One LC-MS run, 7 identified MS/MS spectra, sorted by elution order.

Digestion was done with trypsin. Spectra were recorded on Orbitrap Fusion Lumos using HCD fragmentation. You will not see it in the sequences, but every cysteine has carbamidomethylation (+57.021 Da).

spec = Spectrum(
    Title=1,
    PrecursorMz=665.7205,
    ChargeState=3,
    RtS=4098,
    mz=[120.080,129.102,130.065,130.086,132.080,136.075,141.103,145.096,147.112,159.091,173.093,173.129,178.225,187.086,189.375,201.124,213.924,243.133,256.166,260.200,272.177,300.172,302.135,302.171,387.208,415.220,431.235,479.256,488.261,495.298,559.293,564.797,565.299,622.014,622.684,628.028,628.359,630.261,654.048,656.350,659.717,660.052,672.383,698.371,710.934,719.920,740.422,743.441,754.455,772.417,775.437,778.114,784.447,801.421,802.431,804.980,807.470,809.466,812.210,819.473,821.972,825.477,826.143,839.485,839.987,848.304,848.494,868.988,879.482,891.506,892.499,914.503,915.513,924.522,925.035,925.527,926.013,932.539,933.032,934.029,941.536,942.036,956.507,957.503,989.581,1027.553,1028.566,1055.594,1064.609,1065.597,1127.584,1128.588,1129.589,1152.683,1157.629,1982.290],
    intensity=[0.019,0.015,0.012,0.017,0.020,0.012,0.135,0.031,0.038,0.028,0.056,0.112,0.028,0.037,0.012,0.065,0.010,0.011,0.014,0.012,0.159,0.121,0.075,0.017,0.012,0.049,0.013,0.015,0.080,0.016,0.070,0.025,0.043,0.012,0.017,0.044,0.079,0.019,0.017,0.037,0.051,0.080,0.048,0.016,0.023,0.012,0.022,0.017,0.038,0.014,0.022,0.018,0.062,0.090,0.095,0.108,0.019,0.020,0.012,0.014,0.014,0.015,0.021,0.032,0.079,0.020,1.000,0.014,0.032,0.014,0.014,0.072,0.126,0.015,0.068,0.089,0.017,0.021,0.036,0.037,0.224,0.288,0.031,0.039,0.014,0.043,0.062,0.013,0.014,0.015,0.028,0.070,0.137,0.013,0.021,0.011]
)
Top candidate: LWSTSLRPELVRPALEK (strong, 90%)
Mods: none
Monoisotopic mass: 1994.1313 Da
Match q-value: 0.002
Labelled peaks: 129.102 = y1-H2O, 130.086 = y1-NH3, 147.112 = y1, 159.091 = imm W, 173.129 = internal-SL-CO, 201.124 = internal-SL, 243.133 = internal-EL, 272.177 = a2, 300.172 = b2, 302.171 = internal-TSL, 387.208 = b3, 488.261 = b4, 628.028 = y16³⁺, 628.359 = y16³⁺ M+1, 659.717 = p-H2O³⁺, 660.052 = p-NH3³⁺, 710.934 = y12²⁺, 719.920 = b12²⁺, 754.455 = y13²⁺, 804.980 = y14²⁺, 839.485 = y15-H2O²⁺, 839.987 = y15-NH3²⁺, 848.494 = y15²⁺, 925.035 = b16²⁺, 932.539 = y16-H2O²⁺, 933.032 = y16-NH3²⁺, 941.536 = b8

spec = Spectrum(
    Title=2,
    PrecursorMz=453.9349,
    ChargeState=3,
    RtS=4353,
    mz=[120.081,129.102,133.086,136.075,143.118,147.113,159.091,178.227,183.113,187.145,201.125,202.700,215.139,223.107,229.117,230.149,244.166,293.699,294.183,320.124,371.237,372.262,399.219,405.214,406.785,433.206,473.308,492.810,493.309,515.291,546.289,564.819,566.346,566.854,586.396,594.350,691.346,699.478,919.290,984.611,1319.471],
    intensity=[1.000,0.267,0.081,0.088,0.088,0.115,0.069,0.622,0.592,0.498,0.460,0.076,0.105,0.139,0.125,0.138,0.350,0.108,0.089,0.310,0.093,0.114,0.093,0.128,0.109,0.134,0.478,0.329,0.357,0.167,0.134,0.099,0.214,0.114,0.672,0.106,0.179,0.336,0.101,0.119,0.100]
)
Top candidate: EVFGDLLLTKPK (very strong, 99%)
Mods: none
Monoisotopic mass: 1358.7810 Da
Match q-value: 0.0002
Labelled peaks: 120.081 = imm F, 129.102 = y1-H2O, 147.113 = y1, 187.145 = internal-LT-CO, 201.125 = a2, 215.139 = internal-LT, 229.117 = b2, 230.149 = internal-TK, 244.166 = y2, 293.699 = y5²⁺, 320.124 = internal-FGD, 372.262 = y3, 405.214 = a4, 406.785 = y7²⁺, 433.206 = b4, 473.308 = y4, 492.810 = y9²⁺, 493.309 = y9²⁺ M+1, 566.346 = y10²⁺, 586.396 = y5, 699.478 = y6, 984.611 = y9

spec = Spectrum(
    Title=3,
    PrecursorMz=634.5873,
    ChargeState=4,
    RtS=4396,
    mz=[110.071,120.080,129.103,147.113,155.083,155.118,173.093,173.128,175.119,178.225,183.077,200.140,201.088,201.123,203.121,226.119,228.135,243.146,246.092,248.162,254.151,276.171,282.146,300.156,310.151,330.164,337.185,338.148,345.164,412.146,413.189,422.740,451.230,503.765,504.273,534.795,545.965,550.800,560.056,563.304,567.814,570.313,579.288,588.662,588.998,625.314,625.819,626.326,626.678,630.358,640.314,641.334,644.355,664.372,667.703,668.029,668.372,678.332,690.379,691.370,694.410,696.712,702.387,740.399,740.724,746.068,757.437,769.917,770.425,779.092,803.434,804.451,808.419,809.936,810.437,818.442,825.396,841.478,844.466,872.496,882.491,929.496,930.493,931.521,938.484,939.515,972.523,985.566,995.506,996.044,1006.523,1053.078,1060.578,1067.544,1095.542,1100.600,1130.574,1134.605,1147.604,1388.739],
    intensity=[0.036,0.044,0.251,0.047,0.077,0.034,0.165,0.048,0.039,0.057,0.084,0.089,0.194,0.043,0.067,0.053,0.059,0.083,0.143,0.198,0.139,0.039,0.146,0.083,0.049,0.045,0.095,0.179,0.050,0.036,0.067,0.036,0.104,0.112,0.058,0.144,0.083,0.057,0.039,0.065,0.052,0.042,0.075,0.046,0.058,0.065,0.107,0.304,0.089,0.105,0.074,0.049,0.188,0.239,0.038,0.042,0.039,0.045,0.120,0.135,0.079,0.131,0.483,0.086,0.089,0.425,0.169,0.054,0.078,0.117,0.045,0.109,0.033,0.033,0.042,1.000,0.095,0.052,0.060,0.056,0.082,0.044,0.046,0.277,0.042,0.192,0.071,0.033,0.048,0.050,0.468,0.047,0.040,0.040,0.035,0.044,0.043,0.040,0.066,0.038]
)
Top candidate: EAVMNINKPGSLFKPTNGFLETK (very strong, 99%)
Mods: none
Monoisotopic mass: 2534.3203 Da
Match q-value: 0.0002
Labelled peaks: 120.080 = imm F, 129.103 = y1-H2O, 147.113 = y1, 155.083 = internal-PG, 173.093 = a2, 173.128 = internal-SL-CO, 183.077 = b2-H2O, 200.140 = internal-NI-CO, 201.088 = b2, 201.123 = internal-SL, 228.135 = internal-NI, 243.146 = internal-NK, 246.092 = internal-MN, 248.162 = y2, 276.171 = internal-FK, 282.146 = b3-H2O, 300.156 = b3, 413.189 = b4-H2O, 503.765 = y9²⁺, 545.965 = y15³⁺, 567.814 = y10²⁺, 588.662 = y16³⁺, 588.998 = y16³⁺ M+1, 626.678 = y17³⁺, 640.314 = b6-H2O, 664.372 = y18³⁺, 702.387 = y19³⁺, 746.068 = y20³⁺, 769.917 = y14²⁺, 770.425 = y14²⁺ M+1, 779.092 = y21³⁺, 808.419 = y7, 809.936 = y15-NH3²⁺, 810.437 = y15-NH3²⁺ M+1, 818.442 = y15²⁺, 882.491 = y16²⁺, 939.515 = y17²⁺, 1006.523 = y9, 1053.078 = y19²⁺
Likely also present: RPTAAFISQQLQSLESK, charge 3, m/z 635.35; its peaks: 563.304 = y5, 644.355 = b6, 757.437 = b7, 804.451 = y7, 844.466 = b8, 972.523 = b9, 1147.604 = y10

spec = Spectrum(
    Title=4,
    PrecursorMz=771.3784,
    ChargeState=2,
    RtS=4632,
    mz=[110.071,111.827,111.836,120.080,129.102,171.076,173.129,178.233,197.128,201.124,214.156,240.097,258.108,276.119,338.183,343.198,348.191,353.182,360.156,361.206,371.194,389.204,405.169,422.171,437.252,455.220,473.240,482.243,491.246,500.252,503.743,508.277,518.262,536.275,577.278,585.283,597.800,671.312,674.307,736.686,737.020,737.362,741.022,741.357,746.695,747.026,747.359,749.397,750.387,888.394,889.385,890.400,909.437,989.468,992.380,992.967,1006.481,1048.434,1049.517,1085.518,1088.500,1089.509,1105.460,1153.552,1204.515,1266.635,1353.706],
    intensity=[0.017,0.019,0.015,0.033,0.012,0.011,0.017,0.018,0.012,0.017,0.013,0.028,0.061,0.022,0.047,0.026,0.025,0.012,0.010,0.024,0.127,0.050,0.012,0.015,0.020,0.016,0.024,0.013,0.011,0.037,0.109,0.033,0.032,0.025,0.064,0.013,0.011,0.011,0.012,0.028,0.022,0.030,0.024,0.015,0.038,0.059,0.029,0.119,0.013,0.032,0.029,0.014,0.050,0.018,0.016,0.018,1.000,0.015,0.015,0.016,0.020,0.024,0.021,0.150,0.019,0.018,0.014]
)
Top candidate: STSLFPCPSGVFSR (strong, 90%)
Mods: only the fixed ones
Monoisotopic mass: 1540.7344 Da
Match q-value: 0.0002
Labelled peaks: 120.080 = imm F, 171.076 = b2-H2O, 173.129 = internal-SL-CO, 201.124 = internal-SL, 258.108 = b3-H2O, 276.119 = b3, 348.191 = internal-SLF, 371.194 = b4-H2O, 389.204 = b4, 455.220 = y8²⁺, 503.743 = y9²⁺, 508.277 = a5, 518.262 = b5-H2O, 536.275 = b5, 577.278 = y10²⁺, 749.397 = y7, 1006.481 = y9, 1153.552 = y10, 1266.635 = y11

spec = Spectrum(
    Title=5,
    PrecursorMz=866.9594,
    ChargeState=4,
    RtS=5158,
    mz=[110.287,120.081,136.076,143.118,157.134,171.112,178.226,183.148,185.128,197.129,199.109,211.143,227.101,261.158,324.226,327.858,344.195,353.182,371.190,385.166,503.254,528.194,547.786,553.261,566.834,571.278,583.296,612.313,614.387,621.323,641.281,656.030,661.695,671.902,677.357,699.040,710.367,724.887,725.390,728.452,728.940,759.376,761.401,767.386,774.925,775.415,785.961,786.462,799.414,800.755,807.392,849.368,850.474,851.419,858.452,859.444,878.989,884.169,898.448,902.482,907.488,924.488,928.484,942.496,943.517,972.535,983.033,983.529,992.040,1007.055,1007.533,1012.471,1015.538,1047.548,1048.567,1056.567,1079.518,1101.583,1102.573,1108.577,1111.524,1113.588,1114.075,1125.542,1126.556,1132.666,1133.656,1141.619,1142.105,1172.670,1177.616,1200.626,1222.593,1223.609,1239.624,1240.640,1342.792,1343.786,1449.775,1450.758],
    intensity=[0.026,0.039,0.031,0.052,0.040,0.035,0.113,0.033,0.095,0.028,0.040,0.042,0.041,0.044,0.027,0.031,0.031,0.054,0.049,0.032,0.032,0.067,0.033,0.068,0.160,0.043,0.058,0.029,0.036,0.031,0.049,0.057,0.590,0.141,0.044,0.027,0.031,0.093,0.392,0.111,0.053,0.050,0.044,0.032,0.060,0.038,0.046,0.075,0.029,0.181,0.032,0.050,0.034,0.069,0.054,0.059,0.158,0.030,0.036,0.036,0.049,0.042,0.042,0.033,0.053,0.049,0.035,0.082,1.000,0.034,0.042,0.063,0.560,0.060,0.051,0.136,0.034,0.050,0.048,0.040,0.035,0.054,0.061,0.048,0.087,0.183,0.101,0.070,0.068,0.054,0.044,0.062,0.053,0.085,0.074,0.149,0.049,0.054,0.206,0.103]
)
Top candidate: LTFFNSTLSTAGLEPEGEDLPIPGAHRPGVITK (strong, 90%)
Mods: none
Monoisotopic mass: 3463.7987 Da
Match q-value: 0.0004
Labelled peaks: 120.081 = imm F, 143.118 = internal-GL-CO, 171.112 = internal-GL, 183.148 = internal-LP-CO, 197.129 = b2-H2O, 199.109 = internal-EP-CO, 211.143 = internal-LP, 227.101 = internal-EP, 344.195 = b3-H2O, 528.194 = internal-PEGED, 566.834 = y11²⁺, 614.387 = y6, 641.281 = internal-PEGEDL, 661.695 = y19³⁺, 671.902 = y13²⁺, 728.452 = y14²⁺, 761.401 = y22³⁺, 785.961 = y15²⁺, 786.462 = y15²⁺ M+1, 850.474 = y16²⁺, 878.989 = y17²⁺, 924.488 = b8, 943.517 = y18²⁺, 983.033 = y19-H2O²⁺, 983.529 = y19-NH3²⁺, 992.040 = y19²⁺, 1047.548 = y20-H2O²⁺, 1056.567 = y20²⁺, 1132.666 = y11, 1141.619 = y22²⁺, 1222.593 = b12-H2O, 1223.609 = b12-NH3, 1240.640 = b12, 1342.792 = y13, 1343.786 = y13 M+1

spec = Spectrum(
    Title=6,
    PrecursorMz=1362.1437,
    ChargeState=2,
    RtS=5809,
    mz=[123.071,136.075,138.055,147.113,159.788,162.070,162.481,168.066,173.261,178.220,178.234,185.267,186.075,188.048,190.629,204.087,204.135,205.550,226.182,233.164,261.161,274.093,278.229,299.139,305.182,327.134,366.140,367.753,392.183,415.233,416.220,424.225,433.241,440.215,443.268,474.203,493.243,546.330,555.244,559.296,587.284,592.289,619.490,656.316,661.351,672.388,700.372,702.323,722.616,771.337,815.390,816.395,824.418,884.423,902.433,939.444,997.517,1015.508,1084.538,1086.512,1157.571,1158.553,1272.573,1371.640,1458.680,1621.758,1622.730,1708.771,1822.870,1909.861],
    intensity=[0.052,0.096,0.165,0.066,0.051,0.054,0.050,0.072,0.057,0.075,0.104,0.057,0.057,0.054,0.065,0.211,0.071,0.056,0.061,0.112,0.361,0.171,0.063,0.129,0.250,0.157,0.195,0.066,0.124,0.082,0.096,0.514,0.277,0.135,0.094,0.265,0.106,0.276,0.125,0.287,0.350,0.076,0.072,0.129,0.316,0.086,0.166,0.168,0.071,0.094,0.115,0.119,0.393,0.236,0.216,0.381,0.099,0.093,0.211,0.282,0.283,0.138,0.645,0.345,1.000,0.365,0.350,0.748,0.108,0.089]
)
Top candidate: IFYYIDSLSYSVDAFDYDLQTGK (very strong, 99%)
Mods: none
Monoisotopic mass: 2722.2690 Da
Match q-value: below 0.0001
Labelled peaks: 136.075 = imm Y, 147.113 = y1, 204.135 = y2, 233.164 = a2, 261.161 = b2, 299.139 = internal-YY-CO, 305.182 = y3, 327.134 = internal-YY, 392.183 = internal-YID, 415.233 = y4-H2O, 416.220 = y4-NH3, 424.225 = b3, 433.241 = y4, 474.203 = internal-FYY, 546.330 = y5, 555.244 = internal-YYID, 559.296 = a4, 587.284 = b4, 661.351 = y6, 700.372 = b5, 815.390 = b6, 816.395 = b6 M+1, 824.418 = y7, 884.423 = b7-H2O, 902.433 = b7, 939.444 = y8, 997.517 = b8-H2O, 1015.508 = b8, 1084.538 = b9-H2O, 1086.512 = y9, 1272.573 = y11, 1371.640 = y12, 1458.680 = y13, 1621.758 = y14, 1708.771 = y15

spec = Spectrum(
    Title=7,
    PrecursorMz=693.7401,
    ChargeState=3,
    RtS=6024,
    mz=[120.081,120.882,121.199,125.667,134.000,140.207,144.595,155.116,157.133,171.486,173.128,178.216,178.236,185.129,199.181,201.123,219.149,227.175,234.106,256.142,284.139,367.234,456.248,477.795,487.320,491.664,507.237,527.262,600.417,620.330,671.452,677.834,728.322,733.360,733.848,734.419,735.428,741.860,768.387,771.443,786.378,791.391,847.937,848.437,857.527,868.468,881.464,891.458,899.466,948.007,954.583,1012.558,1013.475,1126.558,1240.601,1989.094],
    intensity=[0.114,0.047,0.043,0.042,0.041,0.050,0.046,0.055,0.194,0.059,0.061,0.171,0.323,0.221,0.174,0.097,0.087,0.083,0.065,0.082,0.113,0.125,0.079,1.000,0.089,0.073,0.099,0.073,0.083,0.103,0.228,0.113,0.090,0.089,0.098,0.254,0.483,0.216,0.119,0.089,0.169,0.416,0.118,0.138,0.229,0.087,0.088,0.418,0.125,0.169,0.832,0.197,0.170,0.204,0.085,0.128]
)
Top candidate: LLPAFQTPSGIPWALLNIK (strong, 90%)
Mods: none
Monoisotopic mass: 2078.1928 Da
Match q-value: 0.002
Labelled peaks: 120.081 = imm F, 199.181 = a2, 227.175 = b2, 477.795 = y8²⁺, 487.320 = y4, 600.417 = y5, 671.452 = y6, 771.443 = b7, 857.527 = y7, 954.583 = y8, 1012.558 = b10